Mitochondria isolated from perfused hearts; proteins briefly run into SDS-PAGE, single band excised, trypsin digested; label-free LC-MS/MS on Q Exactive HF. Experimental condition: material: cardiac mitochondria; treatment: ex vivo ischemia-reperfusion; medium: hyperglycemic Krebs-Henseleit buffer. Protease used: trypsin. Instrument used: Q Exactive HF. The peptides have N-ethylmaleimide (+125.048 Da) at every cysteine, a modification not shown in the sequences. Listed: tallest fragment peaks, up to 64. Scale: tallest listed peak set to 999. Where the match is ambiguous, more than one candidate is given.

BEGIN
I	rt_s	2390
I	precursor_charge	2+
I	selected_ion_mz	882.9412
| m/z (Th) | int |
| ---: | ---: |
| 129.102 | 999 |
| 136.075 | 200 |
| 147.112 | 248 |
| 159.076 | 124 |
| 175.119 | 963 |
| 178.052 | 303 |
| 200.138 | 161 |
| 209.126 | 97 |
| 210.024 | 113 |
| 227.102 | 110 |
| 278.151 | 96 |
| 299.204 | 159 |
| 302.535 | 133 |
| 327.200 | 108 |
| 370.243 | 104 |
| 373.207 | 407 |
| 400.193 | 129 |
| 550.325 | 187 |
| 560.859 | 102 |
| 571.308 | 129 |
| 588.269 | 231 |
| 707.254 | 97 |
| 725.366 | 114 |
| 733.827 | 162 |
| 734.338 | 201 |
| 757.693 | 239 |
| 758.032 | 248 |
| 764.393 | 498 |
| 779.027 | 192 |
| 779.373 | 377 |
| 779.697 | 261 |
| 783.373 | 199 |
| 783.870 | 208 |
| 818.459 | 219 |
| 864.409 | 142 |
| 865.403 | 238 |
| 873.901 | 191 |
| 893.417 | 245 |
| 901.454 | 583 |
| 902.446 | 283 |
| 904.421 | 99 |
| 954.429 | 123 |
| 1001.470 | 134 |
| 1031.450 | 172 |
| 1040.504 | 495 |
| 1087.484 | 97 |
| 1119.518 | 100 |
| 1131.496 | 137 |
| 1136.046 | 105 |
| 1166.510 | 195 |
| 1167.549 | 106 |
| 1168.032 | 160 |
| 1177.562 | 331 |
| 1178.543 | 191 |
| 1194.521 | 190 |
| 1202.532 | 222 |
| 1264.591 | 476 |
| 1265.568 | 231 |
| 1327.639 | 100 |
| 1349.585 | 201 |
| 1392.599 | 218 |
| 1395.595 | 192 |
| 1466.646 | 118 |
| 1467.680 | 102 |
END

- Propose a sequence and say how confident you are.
  AKVAMSHFEPSEYIR
Confidence: almost certain

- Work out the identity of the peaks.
  136.08: immonium Y, 175.12: y1+, 200.14: b2+, 299.20: b3+, 370.24: b4+, 725.37: b7+, 733.83: y12++, 764.39: y6+, 783.37: y13++, 783.87: y13++ iso1, 1001.47: b9+, 1040.50: y8+, 1167.55: b11-H2O+, 1177.56: y9+, 1264.59: y10+, 1466.65: y12+

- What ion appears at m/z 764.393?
  m/z: 764.393 | Ion: y6+ | Description: the last 6 residues (PSEYIR), charge 1+

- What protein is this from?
  Aconitate hydratase, mitochondrial (Aco2, Q9ER34), residues 30 to 44.

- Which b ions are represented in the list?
  b2, b3, b4, b7 and b9.